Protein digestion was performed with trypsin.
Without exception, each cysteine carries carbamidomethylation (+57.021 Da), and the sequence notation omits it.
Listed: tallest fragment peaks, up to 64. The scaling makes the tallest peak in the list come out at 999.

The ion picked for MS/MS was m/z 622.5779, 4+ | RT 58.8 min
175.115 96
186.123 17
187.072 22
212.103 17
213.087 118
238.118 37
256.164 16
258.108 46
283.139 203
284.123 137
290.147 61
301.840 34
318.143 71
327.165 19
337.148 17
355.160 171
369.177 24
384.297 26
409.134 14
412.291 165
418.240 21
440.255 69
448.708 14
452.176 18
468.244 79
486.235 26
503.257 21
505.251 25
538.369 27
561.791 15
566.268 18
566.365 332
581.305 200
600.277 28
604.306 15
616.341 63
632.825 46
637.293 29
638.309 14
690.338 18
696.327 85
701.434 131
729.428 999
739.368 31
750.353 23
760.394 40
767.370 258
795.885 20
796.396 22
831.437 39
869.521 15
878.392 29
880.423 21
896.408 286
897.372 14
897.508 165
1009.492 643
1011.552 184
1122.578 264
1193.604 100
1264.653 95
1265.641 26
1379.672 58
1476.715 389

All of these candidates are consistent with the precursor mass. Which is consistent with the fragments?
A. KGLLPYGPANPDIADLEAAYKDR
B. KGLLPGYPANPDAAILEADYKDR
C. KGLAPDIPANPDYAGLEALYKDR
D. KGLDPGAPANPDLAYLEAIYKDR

Candidate B, KGLLPGYPANPDAAILEADYKDR. Series b and y, matched ions: 14 for A, 24 for B, 4 for C and 4 for D.

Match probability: 99%
Fragment matches: 186.123 = b2, 187.072 = internal-DA, 212.103 = internal-NP, 213.087 = internal-PD, 256.164 = internal-AAI, 258.108 = internal-DAA, 283.139 = internal-PAN, 284.123 = internal-PDA, 290.147 = y2, 318.143 = internal-PGY, 355.160 = internal-PDAA, 384.297 = a4, 412.291 = b4, 418.240 = y3, 440.255 = b9-H2O++, 448.708 = y7++, 468.244 = internal-PDAAI, 486.235 = internal-PGYPA, 505.251 = y8++, 538.369 = a6, 561.791 = y9++, 566.365 = b6, 581.305 = y4, 600.277 = internal-PGYPAN, 632.825 = y11++, 690.338 = y12++, 696.327 = y5, 701.434 = a7, 729.428 = b7, 750.353 = y6-NH3, 767.370 = y6, 795.885 = y14++, 869.521 = a9, 878.392 = y7-H2O, 896.408 = y7, 897.508 = b9, 1009.492 = y8, 1011.552 = b10, 1122.578 = y9, 1193.604 = y10, 1264.653 = y11, 1379.672 = y12, 1476.715 = y13